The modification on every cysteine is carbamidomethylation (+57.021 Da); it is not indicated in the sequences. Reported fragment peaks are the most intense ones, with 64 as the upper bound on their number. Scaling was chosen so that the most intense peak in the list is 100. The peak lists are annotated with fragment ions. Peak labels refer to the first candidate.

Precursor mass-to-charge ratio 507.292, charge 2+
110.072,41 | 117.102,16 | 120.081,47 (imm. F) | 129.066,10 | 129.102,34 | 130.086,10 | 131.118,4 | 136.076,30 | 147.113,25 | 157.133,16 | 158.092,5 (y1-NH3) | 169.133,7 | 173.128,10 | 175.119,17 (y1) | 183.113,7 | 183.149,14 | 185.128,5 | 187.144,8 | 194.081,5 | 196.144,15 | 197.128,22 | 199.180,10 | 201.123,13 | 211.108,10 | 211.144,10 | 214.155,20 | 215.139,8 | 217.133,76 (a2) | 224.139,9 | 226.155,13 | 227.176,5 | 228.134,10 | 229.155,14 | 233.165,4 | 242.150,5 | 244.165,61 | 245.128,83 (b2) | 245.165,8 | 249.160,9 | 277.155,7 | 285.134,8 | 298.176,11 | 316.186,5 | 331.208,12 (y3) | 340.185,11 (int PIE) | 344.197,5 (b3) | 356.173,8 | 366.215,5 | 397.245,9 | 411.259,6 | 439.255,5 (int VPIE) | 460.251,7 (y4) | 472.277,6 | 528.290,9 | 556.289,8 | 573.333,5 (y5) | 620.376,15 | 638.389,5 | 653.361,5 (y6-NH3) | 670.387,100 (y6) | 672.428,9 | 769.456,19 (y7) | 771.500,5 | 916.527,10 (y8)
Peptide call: PFVPIEVGR (firm)
Modifications: none | Chemical formula: C48H76N12O12 | Cleavages seen: 7 of 8 | Termini: one end was not made by the enzyme

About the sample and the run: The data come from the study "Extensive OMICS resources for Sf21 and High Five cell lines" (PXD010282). The study covers Spodoptera frugiperda and Trichoplusia ni. The peptides come from proteins digested with trypsin. Peaks come from MaxQuant's processed lists, in which most multiply charged fragments are given as 1+.